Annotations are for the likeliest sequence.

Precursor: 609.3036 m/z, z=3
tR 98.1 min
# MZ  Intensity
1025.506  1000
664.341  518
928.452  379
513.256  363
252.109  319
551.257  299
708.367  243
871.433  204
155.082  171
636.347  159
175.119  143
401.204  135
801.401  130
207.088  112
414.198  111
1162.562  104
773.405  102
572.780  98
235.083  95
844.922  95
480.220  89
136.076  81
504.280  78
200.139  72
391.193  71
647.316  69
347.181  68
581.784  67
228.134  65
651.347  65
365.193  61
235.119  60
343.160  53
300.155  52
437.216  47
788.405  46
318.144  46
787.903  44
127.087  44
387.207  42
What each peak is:
  175.119 y1
  391.193 y3
  504.280 y4
  651.347 y5
  708.367 y6
  871.433 y7
  928.452 y8
  1025.506 y9
  513.256 y9^2+
  1162.562 y10
  581.784 y10^2+
  787.903 y14^2+
  844.922 y15^2+
  252.109 b2
  365.193 b3
  480.220 b4
  551.257 b5
  664.341 b6
  801.401 b7
  401.204 b7^2+
  572.780 y10-H2O^2+
  235.083 b2-NH3
  347.181 b3-H2O
  647.316 b6-NH3
  636.347 a6
  773.405 a7
  127.087 int PG-CO
  155.082 int PG
  200.139 int NI-CO
  228.134 int NI
  235.119 int HP
  300.155 int IDA
  318.144 int PGY
  343.160 int NID
  414.198 int NIDA
  437.216 int DAIH
  136.076 imm Y
  788.405 y14^2+ 13C
Suggested sequence: HNIDAIHPGYGFLSER [99%]
Modified residues: none
Molecular formula: C82H120N24O24
Explained intensity: 97%
From protein: Pyruvate carboxylase 1 (pyc-1, O17732)
Position in protein: 104-119
Measured neutral mass: 1824.889 Da
Order taken from the database: S14-E15

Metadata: The sample comes from Caenorhabditis elegans. Experimental condition: material: whole animals, neuronal proteins labelled by TurboID; genotype: pkc-1(nj3) loss of function; pan-neuronal TurboID; time: young adult; extract: streptavidin-enriched proteins, total peptides. Enzyme: trypsin. Setup: Q Exactive HF, HCD.